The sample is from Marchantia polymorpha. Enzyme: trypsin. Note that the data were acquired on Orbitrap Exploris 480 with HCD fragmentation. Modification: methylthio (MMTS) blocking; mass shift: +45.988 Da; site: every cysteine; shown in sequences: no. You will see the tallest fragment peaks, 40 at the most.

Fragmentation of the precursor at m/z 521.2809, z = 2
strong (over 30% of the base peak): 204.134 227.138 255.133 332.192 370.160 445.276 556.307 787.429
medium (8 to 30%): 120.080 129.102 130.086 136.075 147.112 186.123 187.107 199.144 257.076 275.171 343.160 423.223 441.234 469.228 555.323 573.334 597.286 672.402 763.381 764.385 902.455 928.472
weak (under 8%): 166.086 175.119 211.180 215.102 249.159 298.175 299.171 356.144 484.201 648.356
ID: [Delta:H(2)C(2)]-LDDVQIGAGK (probable, 90%)
Mods: an acetaldehyde adduct on the N-terminus | Error: -2.9 ppm | Matched intensity: 80% | Cleavages seen: 9 of 9 | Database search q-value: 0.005
Annotation: b3 (370.160), a2 (227.138), y4 (332.192), b2 (255.133), y8 (787.429), y5 (445.276), y2 (204.134), y6-NH3 (556.307), y1-H2O (129.102), y6 (573.334), b4 (469.228), y7 (672.402), y3 (275.171), b5 (597.286), a4 (441.234), y1 (147.112), internal-DVQ (343.160), y2-H2O (186.123), y1-NH3 (130.086), y9 (902.455), y2-NH3 (187.107), internal-DV (215.102), internal-QIG (299.171)